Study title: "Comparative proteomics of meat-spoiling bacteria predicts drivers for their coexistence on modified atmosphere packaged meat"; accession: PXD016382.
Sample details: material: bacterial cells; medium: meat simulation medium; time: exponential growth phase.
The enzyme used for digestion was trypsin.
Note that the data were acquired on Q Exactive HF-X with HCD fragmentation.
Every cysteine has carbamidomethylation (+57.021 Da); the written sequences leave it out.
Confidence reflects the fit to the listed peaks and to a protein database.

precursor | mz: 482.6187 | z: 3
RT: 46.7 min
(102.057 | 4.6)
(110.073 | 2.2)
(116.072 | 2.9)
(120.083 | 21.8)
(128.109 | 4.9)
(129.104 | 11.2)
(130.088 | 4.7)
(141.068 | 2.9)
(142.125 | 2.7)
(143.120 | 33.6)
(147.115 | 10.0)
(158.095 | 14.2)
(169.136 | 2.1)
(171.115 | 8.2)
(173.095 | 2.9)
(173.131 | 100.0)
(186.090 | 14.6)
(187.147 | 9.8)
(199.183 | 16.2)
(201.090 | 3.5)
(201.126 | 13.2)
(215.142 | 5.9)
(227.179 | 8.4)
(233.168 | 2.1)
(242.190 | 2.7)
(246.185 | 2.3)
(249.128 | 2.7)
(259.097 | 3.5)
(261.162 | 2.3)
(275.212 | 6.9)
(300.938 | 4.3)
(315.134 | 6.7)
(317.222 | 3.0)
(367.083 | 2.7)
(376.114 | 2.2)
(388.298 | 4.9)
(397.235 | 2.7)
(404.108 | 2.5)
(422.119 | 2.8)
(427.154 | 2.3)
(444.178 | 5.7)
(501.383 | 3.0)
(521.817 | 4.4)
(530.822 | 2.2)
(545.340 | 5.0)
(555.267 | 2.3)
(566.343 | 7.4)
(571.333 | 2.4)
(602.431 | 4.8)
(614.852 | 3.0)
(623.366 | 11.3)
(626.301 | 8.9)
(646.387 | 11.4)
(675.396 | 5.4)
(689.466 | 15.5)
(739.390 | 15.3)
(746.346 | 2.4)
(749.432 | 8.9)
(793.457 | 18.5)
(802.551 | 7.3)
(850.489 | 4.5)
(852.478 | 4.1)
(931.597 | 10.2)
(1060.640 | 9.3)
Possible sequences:
- SINAEEISTIIKK [0.99]
Formula: C63H112N16O22 | Monoisotopic mass: 1444.8137 Da | Backbone bonds with an ion: 11 of 12 | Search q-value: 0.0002 | Protein match: ATP synthase subunit alpha (atpA, A0A1D2K0N9) | Position in protein: 2-14 | Measured neutral mass: 1444.834 Da
Ions assigned:
m/z 173.131: a2
m/z 199.183: int(II-CO)
m/z 689.466: y6
m/z 186.090: int(NA)
m/z 158.095: int(NA-CO)
m/z 201.126: b2
m/z 623.366: y11^2+
m/z 129.104: y1-H2O
m/z 931.597: y8
m/z 147.115: y1
m/z 187.147: int(TI-CO)
m/z 1060.640: y9
m/z 227.179: int(II)
m/z 566.343: y10^2+
m/z 802.551: y7
m/z 275.212: y2
m/z 315.134: int(NAE)
m/z 215.142: int(TI)
m/z 444.178: int(NAEE)
m/z 388.298: y3
m/z 602.431: y5
m/z 130.088: y1-NH3
m/z 102.057: imm. E
m/z 521.817: y9-H2O^2+
m/z 201.090: int(AE)
m/z 259.097: int(EE)
m/z 501.383: y4
m/z 614.852: y11-NH3^2+
m/z 173.095: int(AE-CO)
m/z 242.190: int(IK)
m/z 530.822: y9^2+